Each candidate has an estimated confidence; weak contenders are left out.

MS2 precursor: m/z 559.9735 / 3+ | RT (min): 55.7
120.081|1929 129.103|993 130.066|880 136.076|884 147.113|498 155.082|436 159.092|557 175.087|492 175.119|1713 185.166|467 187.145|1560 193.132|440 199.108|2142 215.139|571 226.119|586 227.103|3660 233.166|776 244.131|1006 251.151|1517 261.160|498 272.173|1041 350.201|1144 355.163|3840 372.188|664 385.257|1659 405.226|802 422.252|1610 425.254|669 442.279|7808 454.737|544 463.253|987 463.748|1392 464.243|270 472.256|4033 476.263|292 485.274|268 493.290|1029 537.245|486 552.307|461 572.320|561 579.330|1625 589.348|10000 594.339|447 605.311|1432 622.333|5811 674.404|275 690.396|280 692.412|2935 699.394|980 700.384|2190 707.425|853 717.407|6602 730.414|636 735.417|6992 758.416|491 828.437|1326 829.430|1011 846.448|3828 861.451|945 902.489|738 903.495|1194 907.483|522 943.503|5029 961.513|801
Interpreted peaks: immonium F = 120.081; int GP = 155.082; y1+ = 175.119; y3++ = 193.132; int PE-CO = 199.108; int PE = 227.103; b2+ = 251.151; int PEQ = 355.163; int K[Carbamyl]AE = 372.188; y3+ = 385.257; b3-NH3+ = 405.226; b3+ = 422.252; y4-NH3+ = 425.254; y4+ = 442.279; y8-H2O++ = 463.253; y8++ = 472.256; b4-NH3+ = 476.263; int K[Carbamyl]AEI = 485.274; b4+ = 493.290; y5-NH3+ = 572.320; y5+ = 589.348; a5+ = 594.339; b5-NH3+ = 605.311; b5+ = 622.333; y6-NH3+ = 700.384; a6+ = 707.425; y6+ = 717.407; b6+ = 735.417; y7-H2O+ = 828.437; y7-NH3+ = 829.430; y7+ = 846.448; y8+ = 943.503; b8+ = 961.513
Top candidate: LHK[Carbamyl]AEIPEQFGPIR [very likely, 90%]
Formula: C76H120N22O21
Precursor error: -0.7 ppm
Explained intensity: 76%
Backbone bonds with an ion: 11 of 13
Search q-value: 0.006
Protein: Echinoderm microtubule-associated protein-like 1 (Eml1, Q05BC3)
Organism: Mus musculus
Measured neutral mass: 1676.899 Da
Order taken from the database: L1-H2, P12-I13

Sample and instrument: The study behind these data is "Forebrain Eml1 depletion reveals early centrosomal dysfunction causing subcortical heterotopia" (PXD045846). The analysed material came from Mus musculus. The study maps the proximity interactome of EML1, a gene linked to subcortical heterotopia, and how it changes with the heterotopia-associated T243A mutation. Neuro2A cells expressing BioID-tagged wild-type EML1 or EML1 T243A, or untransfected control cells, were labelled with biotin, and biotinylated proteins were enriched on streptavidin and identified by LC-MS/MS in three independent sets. Sample conditions: strain: Neuro2A; material: cells; genotype: BioID-EML1 wild type; treatment: biotin; dose: 0.05 mM; extract: streptavidin pull-down of biotinylated proteins. Digestion protease: trypsin. Spectra were recorded on Q Exactive using HCD fragmentation.